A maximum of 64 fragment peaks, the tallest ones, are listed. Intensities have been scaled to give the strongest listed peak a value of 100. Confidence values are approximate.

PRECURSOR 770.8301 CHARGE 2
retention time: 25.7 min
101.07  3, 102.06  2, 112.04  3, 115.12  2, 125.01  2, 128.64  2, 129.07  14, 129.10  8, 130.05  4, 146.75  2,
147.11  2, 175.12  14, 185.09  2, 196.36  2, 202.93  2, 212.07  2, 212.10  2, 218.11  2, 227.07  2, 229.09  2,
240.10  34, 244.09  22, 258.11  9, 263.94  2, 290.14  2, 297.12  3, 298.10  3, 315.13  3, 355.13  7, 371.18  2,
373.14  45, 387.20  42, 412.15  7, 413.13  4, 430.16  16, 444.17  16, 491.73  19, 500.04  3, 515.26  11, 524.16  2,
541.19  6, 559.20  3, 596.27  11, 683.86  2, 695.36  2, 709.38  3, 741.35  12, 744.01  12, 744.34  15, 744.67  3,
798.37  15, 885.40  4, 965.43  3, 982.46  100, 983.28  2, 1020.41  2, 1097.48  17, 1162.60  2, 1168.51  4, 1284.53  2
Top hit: (ac)-SQDADPSGPEQPDR, probability 0.99
Mods: acetylation on the N-terminus; Formula: C61H93N19O28; Theoretical neutral mass: 1539.6437 Da; Precursor error: +1.2 ppm; Share of listed intensity explained: 78%; Bonds covered: 12 of 13; Protein match: RNA-binding protein 20 (RBM20, Q5T481); Position in protein: 8-21; Organism: Homo sapiens; Observed mass: 1539.646 Da; Residues whose order the peaks leave open: P9-E10
Identified fragments: 175.12 = y1, 290.14 = y2, 387.20 = y3, 515.26 = y4, 741.35 = y6, 798.37 = y7, 885.40 = y8, 982.46 = y9, 491.73 = y9(2+), 1097.48 = y10, 1168.51 = y11, 130.05 = b1, 258.11 = b2, 373.14 = b3, 444.17 = b4, 559.20 = b5, 965.43 = y9-NH3, 240.10 = b2-H2O, 355.13 = b3-H2O, 541.19 = b5-H2O, 102.06 = a1, 185.09 = int PS, 244.09 = int QD, 315.13 = int QDA, 430.16 = int QDAD, 596.27 = int PSGPEQ, 101.07 = imm. Q

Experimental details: The origin of the sample is Homo sapiens. The sample: strain: HEK293T; medium: DMEM with 10% fetal calf serum and 2 mM glutamine; method: Q Exactive, HCD, label-free. How were the ions fragmented? By HCD.